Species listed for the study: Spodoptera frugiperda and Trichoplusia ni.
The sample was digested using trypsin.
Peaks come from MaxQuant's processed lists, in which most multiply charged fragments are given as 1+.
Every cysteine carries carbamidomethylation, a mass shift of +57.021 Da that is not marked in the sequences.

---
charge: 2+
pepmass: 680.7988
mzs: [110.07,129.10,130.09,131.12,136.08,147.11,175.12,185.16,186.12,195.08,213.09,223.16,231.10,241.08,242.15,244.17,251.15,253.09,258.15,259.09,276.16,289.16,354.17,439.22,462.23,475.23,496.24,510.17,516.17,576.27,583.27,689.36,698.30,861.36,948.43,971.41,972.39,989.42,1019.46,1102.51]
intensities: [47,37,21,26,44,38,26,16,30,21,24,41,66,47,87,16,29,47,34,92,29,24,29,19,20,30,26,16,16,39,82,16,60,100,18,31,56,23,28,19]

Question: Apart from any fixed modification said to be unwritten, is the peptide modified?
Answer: No, none to report.

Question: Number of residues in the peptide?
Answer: It has 11 residues.

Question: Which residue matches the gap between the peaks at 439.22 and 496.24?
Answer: A gap of 57.02 fits glycine (G), residue mass 57.02.

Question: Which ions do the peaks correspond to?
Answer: 129.10 y1-H2O, 130.09 y1-NH3, 136.08 Y immonium, 147.11 y1, 231.10 a2, 241.08 b2-H2O, 242.15 LQ internal, 258.15 y2-H2O, 259.09 b2, 276.16 y2, 354.17 b3-H2O, 439.22 y3, 496.24 y4, 583.27 y5, 698.30 y6, 861.36 y7, 971.41 y8-H2O, 972.39 y8-NH3, 989.42 y8, 1102.51 y9

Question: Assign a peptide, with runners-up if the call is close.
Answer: EELQYDSGYEK
Posterior probability: 99%
Also possible: none

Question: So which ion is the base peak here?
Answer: Assignment for m/z 861.36: y7, i.e. the last 7 residues (YDSGYEK), charge 1+.

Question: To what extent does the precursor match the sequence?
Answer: Theoretical m/z 680.7988; mass error 0.0 ppm.

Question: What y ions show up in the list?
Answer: y1, y2, y3, y4, y5, y6, y7, y8 and y9.